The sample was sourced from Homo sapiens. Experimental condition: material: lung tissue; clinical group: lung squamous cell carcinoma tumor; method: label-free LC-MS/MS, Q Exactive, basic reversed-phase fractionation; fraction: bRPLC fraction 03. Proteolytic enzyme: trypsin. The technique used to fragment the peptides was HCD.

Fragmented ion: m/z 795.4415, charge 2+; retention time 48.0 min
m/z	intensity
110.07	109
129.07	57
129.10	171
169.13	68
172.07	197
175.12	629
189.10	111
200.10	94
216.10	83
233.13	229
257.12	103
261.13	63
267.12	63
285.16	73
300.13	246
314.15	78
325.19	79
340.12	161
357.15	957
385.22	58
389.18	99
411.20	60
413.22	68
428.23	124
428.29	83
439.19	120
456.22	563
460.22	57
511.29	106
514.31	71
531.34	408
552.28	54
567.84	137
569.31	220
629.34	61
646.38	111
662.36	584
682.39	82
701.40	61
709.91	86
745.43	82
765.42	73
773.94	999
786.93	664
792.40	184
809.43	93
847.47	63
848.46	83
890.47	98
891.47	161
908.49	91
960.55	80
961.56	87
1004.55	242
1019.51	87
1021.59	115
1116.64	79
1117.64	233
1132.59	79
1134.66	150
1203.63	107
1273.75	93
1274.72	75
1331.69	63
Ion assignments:
- 175.12: y1
- 531.34: y4
- 809.43: y6
- 908.49: y7
- 1021.59: y8
- 511.29: y8^2
- 1134.66: y9
- 567.84: y9^2
- 709.91: y12^2
- 745.43: y13^2
- 172.07: b2
- 300.13: b3
- 357.15: b4
- 456.22: b5
- 569.31: b6
- 682.39: b7
- 514.31: y4-NH3
- 629.34: y5-NH3
- 792.40: y6-NH3
- 891.47: y7-NH3
- 1004.55: y8-NH3
- 1116.64: y9-H2O
- 1117.64: y9-NH3
- 701.40: y12-NH3^2
- 340.12: b4-NH3
- 439.19: b5-NH3
- 552.28: b6-NH3
- 428.23: a5
- 786.93: precursor-NH3^2
- 200.10: internal-AQ
- 257.12: internal-AQG
- 285.16: internal-QGV
Best candidate: (+43.01)-GAQGVILVYDVTRR
Confidence: 99%
Calculated mass: 1588.8685 Da
Share of listed intensity explained: 61%
Taxon: Homo sapiens
Order not shown by the fragments: Y9-D10, V11-R13